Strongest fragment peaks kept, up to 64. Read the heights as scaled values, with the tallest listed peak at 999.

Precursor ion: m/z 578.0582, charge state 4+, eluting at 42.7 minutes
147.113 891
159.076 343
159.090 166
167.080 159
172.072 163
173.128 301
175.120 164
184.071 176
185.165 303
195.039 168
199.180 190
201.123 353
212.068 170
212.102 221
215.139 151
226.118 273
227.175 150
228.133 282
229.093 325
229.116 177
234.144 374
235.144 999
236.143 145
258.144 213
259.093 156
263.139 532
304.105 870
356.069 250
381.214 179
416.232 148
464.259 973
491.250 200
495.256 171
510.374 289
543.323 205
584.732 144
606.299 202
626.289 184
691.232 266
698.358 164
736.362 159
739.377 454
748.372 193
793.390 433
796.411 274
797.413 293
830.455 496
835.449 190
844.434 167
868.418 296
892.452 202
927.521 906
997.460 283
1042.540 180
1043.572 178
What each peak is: 147.11: y_1, 234.14: y_2, 830.46: y_7, 927.52: y_8, 464.26: y_8++, 1042.54: y_9, 212.10: b_2, 793.39: b_7, 892.45: b_8, 844.43: b_15-NH3++, 491.25: internal-YVLD
Possible sequences:
- [+57.0215]-GPAREPQVYVLDPPKEELSK (0.35)
- other (0.65)
Measured neutral mass: 2308.204 Da

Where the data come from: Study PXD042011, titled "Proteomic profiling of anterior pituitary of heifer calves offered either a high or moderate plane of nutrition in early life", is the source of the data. Sample from Bos taurus. Conditions of this sample: material: anterior pituitary; time: 21 weeks of age. The protein sample was treated with trypsin for digestion. Instrument: Q Exactive HF (fragmentation by HCD).